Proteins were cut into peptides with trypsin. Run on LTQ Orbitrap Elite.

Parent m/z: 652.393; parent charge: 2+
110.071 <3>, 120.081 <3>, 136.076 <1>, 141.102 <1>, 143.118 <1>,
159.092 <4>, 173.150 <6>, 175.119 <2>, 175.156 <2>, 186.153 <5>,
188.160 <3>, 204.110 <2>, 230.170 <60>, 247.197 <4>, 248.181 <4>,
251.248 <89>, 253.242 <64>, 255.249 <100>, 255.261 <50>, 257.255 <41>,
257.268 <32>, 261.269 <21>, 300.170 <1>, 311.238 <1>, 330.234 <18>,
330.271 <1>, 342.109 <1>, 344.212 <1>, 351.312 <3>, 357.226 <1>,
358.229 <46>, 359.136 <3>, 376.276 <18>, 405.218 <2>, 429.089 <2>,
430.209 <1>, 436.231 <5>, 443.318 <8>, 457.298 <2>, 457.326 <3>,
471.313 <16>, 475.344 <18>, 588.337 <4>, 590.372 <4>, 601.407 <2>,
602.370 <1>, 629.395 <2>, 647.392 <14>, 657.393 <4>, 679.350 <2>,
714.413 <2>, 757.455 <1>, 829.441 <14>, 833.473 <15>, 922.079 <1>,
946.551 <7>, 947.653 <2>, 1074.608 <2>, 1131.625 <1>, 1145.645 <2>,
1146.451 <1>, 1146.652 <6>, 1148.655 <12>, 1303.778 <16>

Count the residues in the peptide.
Residue count: 7.

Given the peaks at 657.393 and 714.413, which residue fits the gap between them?
Gap of 57.020 observed, consistent with residue mass 57.021 for glycine (G).

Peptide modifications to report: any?
Yes, modified as follows: a TMT 6/10/11-plex tag on the N-terminus and a TMT 6/10/11-plex tag on K7.

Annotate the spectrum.
  159.092 imm. W
  230.170 intact tag
  330.234 a1
  358.229 b1
  359.136 internal WGD
  376.276 y1
  443.318 a2
  471.313 b2
  475.344 y2
  590.372 y3
  629.395 a3
  647.392 y4
  657.393 b3
  714.413 b4
  829.441 b5
  833.473 y5
  946.551 y6
  1303.778 precursor

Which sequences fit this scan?
1. (+229.16)-QIWGDVK(+229.16), 0.99

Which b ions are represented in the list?
b1, b2, b3, b4 and b5.